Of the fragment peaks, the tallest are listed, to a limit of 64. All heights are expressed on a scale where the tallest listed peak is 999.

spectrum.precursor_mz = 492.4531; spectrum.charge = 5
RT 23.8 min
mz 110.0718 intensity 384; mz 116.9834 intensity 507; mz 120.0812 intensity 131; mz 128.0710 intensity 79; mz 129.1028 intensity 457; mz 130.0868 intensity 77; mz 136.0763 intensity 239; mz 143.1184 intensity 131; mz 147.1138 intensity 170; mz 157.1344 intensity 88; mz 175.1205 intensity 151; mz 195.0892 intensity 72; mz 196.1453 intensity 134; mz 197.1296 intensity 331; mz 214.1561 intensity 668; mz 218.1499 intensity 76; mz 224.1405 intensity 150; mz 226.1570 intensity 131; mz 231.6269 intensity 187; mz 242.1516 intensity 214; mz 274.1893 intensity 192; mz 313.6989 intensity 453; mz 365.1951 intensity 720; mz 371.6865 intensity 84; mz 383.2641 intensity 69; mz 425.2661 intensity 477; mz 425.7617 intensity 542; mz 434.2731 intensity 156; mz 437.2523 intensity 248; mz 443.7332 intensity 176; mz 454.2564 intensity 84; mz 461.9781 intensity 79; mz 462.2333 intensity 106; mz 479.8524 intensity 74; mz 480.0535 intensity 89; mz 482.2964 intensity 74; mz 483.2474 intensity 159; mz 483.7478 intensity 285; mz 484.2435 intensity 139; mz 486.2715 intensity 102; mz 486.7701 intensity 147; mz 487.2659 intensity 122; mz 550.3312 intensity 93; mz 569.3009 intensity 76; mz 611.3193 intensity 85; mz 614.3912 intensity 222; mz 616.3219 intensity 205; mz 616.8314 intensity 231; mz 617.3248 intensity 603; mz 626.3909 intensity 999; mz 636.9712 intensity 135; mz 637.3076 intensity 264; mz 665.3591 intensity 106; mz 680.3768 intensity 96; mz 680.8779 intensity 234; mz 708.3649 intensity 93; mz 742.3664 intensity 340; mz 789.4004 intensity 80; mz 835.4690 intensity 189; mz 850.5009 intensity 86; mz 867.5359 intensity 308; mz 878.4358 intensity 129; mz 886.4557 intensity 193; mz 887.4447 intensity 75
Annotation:
m/z 110.07: H immonium
m/z 136.08: Y immonium
m/z 175.12: y1
m/z 195.09: b2
m/z 231.63: b5^2
m/z 274.19: y2
m/z 365.20: b4
m/z 437.25: y3
m/z 486.77: y8^2
m/z 550.33: y4
m/z 636.97: b17^3
m/z 637.31: b17^3 isotope
m/z 665.36: y5
m/z 835.47: y7
ID: HGLGPMPM(+15.99)RDQLHHGLDLYVR
How sure: low
Next best: HGLGPM(+15.99)PMRDQLHHGLDLYVR [low]
Localization is not certain.
Neutral mass: 2457.229 Da

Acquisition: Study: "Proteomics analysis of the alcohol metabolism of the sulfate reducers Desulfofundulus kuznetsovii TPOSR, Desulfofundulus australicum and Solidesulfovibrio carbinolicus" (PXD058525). Sample details: material: cells; genotype: wild type; treatment: electron donor: methanol; dose: 20 mM; medium: sulfate basal medium with cobalt and vitamin B12; time: mid-exponential phase. The peptides result from digestion with trypsin. Fragmentation: HCD; instrument: Orbitrap Exploris 480.